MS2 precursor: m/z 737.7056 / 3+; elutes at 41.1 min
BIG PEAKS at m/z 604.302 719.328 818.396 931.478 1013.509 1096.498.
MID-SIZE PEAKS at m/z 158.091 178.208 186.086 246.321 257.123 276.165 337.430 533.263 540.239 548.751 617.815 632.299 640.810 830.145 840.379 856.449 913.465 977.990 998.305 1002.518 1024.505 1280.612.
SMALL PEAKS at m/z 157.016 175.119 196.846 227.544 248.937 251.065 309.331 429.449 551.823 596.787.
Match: NAAENPRDLDIALVDAQETR (prob. 0.99)
Mods: none
Theoretical neutral mass: 2210.0927 Da
Precursor error: +1.0 ppm
Matched intensity: 79%
Bond coverage: 13 of 19
Protein's organism: Mycolicibacterium smegmatis
Measured neutral mass: 2210.095 Da
Stretches of unproven order: N1-A2, P6-D10, Q17-E18
Ions assigned: a2 158.091, y1 175.119, b2 186.086, b3 257.123, y2 276.165, y4 533.263, b10-NH3(2+) 540.239, b10(2+) 548.751, y5 604.302, b12-NH3(2+) 632.299, b12(2+) 640.810, y6 719.328, y7 818.396, y15(2+) 856.449, y16(2+) 913.465, y8 931.478, y17(2+) 977.990, y9 1002.518, y18(2+) 1013.509, b10 1096.498, b12 1280.612

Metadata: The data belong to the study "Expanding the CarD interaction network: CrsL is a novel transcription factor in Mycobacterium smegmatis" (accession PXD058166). The sample analysed here came from Mycolicibacterium smegmatis. Sample conditions: material: cells; genotype: wild type (untagged); time: exponential phase (6 h); medium: Middlebrook 7H9 with 0.2% glycerol and 0.05% Tween 80; extract: anti-FLAG immunoprecipitation eluate. Protease used: trypsin. Acquisition details: instrument Orbitrap Fusion Lumos, fragmentation HCD.